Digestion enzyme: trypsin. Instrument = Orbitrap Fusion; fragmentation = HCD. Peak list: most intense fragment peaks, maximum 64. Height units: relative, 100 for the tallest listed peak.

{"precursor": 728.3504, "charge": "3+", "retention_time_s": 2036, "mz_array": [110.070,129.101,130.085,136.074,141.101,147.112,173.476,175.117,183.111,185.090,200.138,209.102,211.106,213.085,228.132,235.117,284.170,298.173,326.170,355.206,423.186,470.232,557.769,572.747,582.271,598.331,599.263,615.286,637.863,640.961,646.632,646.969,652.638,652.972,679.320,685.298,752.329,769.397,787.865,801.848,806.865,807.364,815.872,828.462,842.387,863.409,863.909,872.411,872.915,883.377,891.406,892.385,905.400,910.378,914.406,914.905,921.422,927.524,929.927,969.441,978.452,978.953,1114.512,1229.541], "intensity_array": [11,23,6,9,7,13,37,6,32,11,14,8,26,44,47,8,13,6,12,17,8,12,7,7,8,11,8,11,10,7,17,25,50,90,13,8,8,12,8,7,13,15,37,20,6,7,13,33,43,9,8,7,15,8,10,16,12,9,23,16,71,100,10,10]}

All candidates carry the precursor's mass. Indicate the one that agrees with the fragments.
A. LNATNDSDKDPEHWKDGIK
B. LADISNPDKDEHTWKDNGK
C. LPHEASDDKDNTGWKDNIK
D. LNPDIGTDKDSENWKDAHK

Option: D; peptide: LNPDIGTDKDSENWKDAHK. The counts of b and y ions that match are 3 for A, 7 for B, 2 for C and 15 for D.

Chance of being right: 0.99
Peak annotations:
mz,ion
110.070,imm(H)
129.101,y(1)-H2O+
130.085,y(1)-NH3+
147.112,y(1)+
185.090,int. PD-CO
200.138,a(2)+
209.102,int. AH
211.106,b(2)-NH3+
213.085,int. PD
228.132,b(2)+
284.170,y(2)+
326.170,int. PDI
355.206,y(3)+
423.186,b(4)-NH3+
470.232,y(4)+
557.769,y(9)++
598.331,y(5)+
599.263,int. PDIGTD
652.638,y(17)+++
652.972,y(17)+++ isotope
679.320,y(11)++
806.865,y(14)-H2O++
807.364,y(14)-NH3++
815.872,y(14)++
863.409,y(15)-H2O++
863.909,y(15)-NH3++
872.411,y(15)++
872.915,y(15)++ isotope
914.905,b(16)++
921.422,y(16)-NH3++
929.927,y(16)++
969.441,y(17)-H2O++
978.452,y(17)++
978.953,y(17)++ isotope
1114.512,y(9)+
1229.541,y(10)+